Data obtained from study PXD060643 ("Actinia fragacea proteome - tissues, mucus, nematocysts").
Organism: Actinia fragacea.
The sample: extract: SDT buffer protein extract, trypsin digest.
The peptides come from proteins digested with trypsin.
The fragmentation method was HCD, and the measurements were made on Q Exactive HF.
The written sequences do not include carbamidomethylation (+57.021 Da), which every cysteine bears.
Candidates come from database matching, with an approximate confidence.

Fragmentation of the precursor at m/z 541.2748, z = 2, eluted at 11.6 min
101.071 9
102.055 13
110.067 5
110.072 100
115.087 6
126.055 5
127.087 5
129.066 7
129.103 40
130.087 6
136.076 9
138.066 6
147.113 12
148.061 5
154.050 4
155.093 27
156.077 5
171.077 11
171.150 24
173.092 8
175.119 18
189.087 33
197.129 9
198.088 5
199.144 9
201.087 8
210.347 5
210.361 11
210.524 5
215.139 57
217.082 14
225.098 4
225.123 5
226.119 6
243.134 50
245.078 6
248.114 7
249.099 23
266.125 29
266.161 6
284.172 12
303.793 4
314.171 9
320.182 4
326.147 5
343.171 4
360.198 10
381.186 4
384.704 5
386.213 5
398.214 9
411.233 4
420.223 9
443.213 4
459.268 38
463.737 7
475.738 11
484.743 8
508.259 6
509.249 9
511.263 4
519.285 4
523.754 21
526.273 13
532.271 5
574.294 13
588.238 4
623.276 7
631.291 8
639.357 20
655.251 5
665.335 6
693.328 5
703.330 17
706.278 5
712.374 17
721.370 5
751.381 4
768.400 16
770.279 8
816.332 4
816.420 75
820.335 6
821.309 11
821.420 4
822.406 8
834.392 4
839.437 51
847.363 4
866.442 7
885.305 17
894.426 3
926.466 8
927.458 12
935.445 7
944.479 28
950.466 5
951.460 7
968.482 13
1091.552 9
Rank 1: HQLEDVGQR
Chance of being right: 99%
Also possible: none in contention
Calculated mass: 1080.5312 Da
Precursor mass error: +3.5 ppm
Share of listed intensity explained: 34%
Backbone bonds with an ion: 7 of 8
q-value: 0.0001
Measured neutral mass: 1080.535 Da
Cleavage: one end was not made by the enzyme
Peaks accounted for:
  175.119 y1
  360.198 y3
  459.268 y4
  574.294 y5
  703.330 y6
  816.420 y7
  944.479 y8
  266.125 b2
  623.276 b5
  343.171 y3-NH3
  926.466 y8-H2O
  927.458 y8-NH3
  463.737 y8-H2O++
  248.114 b2-H2O
  249.099 b2-NH3
  381.186 b7-H2O++
  532.271 p-H2O++
  101.071 Q immonium
  102.055 E immonium
  110.072 H immonium